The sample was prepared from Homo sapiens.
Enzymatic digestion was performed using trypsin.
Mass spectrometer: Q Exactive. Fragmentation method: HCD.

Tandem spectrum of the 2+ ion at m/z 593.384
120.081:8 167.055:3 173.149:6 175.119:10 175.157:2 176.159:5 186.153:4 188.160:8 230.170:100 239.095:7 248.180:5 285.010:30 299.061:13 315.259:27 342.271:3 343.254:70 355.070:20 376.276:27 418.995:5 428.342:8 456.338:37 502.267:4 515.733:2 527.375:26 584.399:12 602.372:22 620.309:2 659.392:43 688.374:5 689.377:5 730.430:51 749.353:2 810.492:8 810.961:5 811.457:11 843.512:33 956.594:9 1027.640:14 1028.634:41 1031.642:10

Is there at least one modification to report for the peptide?
Yes, report a TMT 6/10/11-plex tag on the N-terminus and a TMT 6/10/11-plex tag on K7.

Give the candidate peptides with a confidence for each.
[TMT6plex]-LIAGPEK[TMT6plex]
Probability: 98%

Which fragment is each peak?
230.170 [tag ion], 343.254 [b1], 730.430 [y5], 659.392 [y4], 456.338 [b2], 843.512 [y6], 376.276 [y1], 315.259 [a1], 527.375 [b3], 602.372 [y3], 584.399 [b4], 428.342 [a2], 810.492 [b6]

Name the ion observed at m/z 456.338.
The identity of the m/z 456.338 peak is b2: the first 2 residues (LI), charge 1+.

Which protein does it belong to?
Nicotinate phosphoribosyltransferase (NAPRT, Q6XQN6), residues 157 to 163.

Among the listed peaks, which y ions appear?
y1, y3, y4, y5 and y6.